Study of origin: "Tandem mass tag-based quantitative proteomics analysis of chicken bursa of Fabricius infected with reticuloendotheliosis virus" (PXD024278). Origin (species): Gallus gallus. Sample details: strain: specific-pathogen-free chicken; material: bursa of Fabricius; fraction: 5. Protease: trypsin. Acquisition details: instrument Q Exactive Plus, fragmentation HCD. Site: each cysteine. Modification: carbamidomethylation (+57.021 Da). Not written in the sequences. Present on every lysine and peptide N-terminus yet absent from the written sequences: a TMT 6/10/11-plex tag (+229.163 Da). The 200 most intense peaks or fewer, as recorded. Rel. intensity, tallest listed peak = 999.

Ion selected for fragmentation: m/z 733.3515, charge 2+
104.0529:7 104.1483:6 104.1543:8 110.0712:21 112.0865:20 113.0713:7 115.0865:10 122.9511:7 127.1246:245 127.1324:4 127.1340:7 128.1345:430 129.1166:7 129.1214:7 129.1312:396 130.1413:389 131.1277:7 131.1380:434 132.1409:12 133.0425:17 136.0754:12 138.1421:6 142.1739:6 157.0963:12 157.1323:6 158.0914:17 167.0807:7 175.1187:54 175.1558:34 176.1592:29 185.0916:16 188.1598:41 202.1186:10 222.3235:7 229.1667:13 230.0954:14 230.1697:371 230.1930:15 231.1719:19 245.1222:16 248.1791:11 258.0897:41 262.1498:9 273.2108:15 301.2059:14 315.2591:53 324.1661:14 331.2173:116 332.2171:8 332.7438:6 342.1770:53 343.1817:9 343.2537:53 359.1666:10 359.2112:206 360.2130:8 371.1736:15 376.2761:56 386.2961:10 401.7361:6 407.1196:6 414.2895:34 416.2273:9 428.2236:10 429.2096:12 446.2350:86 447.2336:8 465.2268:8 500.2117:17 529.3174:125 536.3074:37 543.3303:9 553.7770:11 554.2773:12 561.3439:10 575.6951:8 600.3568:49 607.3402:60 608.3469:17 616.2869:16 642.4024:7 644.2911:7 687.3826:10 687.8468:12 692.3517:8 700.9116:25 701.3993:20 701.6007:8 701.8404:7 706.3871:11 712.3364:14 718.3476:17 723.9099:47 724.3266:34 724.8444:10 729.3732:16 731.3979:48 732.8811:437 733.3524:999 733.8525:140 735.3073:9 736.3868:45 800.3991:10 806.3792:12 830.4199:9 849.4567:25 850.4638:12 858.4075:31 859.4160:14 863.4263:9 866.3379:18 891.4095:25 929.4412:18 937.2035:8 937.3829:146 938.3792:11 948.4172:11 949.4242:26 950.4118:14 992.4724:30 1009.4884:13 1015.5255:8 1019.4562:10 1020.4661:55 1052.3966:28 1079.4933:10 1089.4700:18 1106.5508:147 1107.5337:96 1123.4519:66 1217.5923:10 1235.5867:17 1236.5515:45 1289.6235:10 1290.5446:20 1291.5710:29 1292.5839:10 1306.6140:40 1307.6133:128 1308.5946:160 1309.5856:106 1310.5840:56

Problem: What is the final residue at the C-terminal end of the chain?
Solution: R (arginine).

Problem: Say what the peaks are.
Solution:
y(1): 175.1187
y(2): 262.1498
y(4): 446.2350
y(6): 735.3073
y(7): 866.3379
y(8): 937.3829
y(10): 1123.4519
b(1): 343.2537
b(2): 414.2895
b(3): 529.3174
b(4): 600.3568
b(5): 731.3979
b(7): 1020.4661
b(10): 1291.5710
y(1)-17: 158.0914
y(2)-17: 245.1222
y(3)-17: 342.1770
y(4)-18: 428.2236
y(4)-17: 429.2096
a(1): 315.2591
a(2): 386.2961
a(7): 992.4724
precursor-17^2: 724.8444
precursor^2: 733.3524
immonium M: 104.0529
immonium R-17: 112.0865
immonium C(cam): 133.0425
cleaved tag: 230.1697
reporter: 127.1246
reporter: 127.1324
reporter: 127.1340
reporter: 128.1345
reporter: 129.1312
reporter: 130.1413
reporter: 131.1380
reporter+i: 132.1409
cleaved tag+i: 231.1719
y(3)-17+i: 343.1817
precursor^2+i: 733.8525
y(8)+i: 938.3792
b(10)+i: 1292.5839

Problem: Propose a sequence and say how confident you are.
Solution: LADAMCESPSR [near certain, 99%]

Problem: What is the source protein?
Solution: BCAS3 microtubule associated cell migration factor (BCAS3, A0A8V1AC88), residues 843 to 853.